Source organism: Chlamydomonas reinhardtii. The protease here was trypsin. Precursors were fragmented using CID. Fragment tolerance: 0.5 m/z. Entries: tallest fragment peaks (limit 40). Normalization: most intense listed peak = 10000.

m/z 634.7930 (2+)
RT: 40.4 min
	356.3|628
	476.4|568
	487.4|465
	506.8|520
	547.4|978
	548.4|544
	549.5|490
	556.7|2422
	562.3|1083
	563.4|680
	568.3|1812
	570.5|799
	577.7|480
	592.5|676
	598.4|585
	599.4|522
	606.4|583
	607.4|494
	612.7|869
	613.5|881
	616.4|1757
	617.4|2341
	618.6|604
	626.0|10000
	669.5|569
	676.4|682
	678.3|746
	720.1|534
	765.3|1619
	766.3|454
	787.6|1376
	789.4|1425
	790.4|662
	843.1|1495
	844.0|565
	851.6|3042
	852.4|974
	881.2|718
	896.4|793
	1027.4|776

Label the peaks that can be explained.
547.4 [y5] | 678.3 [y6] | 765.3 [y7] | 896.4 [y8] | 1027.4 [y9] | 356.3 [b3-NH3] | 626.0 [parent-H2O++] | 766.3 [y7 M+1]

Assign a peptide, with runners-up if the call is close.
QLMMSMAEATR
Posterior probability: 0.99
Not ruled out: none close

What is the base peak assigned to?
mz=626.0; ion=parent-H2O++; description=the whole peptide after loss of water